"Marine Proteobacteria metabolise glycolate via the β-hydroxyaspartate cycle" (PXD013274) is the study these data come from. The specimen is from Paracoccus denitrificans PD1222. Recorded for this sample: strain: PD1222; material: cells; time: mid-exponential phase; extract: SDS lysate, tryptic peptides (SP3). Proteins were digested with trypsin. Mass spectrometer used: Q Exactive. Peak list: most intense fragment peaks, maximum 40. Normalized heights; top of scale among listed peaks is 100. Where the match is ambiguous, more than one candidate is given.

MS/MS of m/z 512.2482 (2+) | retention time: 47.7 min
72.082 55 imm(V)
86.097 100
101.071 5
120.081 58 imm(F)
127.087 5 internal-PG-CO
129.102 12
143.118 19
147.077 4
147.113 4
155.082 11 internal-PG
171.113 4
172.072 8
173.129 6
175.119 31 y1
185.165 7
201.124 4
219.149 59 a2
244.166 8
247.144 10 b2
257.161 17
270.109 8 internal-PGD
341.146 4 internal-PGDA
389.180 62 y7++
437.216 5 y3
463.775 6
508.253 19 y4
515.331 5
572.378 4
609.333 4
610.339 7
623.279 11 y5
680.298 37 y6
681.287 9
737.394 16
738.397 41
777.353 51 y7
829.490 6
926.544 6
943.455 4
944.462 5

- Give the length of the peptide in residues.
  Number of residues: 9.

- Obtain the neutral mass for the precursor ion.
  In daltons, 1022.482, from (m/z − 1.00728) × 2.

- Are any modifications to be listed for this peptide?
  No, there is none to report.

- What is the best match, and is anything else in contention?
  FVPGDAFDR
Confidence: secure

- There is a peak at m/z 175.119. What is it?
  m/z 175.119: y1, the last residue (R), charge 1+.

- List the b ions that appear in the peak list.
  b2.

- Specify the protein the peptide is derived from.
  Glutathione S-transferase, C-terminal domain (Pden_3618, A1B841), residues 79 to 87.

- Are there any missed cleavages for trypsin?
  No site was missed.